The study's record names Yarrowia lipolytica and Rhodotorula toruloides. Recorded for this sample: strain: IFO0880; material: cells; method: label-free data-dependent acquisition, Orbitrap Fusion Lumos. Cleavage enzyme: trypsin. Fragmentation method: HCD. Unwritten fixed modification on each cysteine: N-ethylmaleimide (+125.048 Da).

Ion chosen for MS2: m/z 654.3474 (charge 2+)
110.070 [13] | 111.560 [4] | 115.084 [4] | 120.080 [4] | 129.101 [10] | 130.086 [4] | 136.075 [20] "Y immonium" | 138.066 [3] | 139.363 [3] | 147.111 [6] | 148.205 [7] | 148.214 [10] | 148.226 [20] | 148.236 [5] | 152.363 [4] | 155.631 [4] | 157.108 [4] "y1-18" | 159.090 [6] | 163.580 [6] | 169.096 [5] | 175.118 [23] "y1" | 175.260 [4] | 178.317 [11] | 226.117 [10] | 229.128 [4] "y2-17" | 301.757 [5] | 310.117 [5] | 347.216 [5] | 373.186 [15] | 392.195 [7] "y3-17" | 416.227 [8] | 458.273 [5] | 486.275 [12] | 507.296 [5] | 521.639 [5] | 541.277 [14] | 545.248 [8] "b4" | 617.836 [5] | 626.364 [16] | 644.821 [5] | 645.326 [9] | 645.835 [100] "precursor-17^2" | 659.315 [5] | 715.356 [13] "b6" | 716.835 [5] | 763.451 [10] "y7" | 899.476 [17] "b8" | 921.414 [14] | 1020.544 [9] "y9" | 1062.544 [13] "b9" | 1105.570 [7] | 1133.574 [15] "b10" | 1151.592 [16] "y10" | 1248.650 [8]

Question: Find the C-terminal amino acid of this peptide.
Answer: The residue is arginine (R).

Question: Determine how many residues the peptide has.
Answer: The peptide is 11 residues long.

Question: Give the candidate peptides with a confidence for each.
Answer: RMQEVALAYAR
Confidence in the match: 0.99
Competing matches: none close

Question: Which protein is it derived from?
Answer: Delta-aminolevulinic acid dehydratase (FGENESH: predicted gene_3.570, A0A0K3CBJ4, Rhodotorula toruloides), residues 166 to 176 (shared; other genes: 2).

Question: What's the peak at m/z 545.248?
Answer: For m/z 545.248, the assignment is b4: the first 4 residues (RMQE), charge 1+.

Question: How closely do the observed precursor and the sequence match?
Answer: Calculated m/z: 654.3481; error: -1.0 ppm.

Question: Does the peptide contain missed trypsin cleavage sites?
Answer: The count is 1, after R1.